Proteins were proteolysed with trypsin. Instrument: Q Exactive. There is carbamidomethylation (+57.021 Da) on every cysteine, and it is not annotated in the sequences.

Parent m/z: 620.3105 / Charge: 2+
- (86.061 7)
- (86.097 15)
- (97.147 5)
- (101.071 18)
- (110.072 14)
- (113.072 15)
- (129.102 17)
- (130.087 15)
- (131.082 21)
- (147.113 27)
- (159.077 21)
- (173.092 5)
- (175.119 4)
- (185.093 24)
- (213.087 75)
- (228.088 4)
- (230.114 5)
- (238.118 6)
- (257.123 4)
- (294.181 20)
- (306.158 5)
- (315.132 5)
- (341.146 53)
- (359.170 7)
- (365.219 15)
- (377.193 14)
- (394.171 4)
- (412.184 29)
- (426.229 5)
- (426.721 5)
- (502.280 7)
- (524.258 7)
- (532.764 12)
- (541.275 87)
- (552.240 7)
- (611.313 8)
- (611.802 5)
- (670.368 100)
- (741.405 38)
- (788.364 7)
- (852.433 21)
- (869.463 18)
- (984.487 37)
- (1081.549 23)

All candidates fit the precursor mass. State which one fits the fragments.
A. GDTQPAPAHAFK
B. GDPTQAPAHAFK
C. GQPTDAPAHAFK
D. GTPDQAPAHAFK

GTPDQAPAHAFK, choice D.

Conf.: high
Labelled peaks: 670.368 y6 | 541.275 y10++ | 213.087 PD internal | 341.146 PDQ internal | 741.405 y7 | 984.487 y9 | 412.184 PDQA internal | 147.113 y1 | 185.093 PD-CO internal | 1081.549 y10 | 852.433 y8-NH3 | 159.077 b2 | 131.082 a2 | 294.181 y2 | 869.463 y8 | 101.071 imm(Q) | 129.102 y1-H2O | 130.087 y1-NH3 | 365.219 y3 | 110.072 imm(H) | 377.193 APAH internal | 532.764 y10-NH3++ | 524.258 PAHAF internal | 552.240 b6-H2O | 502.280 y4 | 238.118 b3-H2O | 611.802 p-NH3++ | 315.132 DQA internal | 426.721 y8-NH3++ | 306.158 PAH internal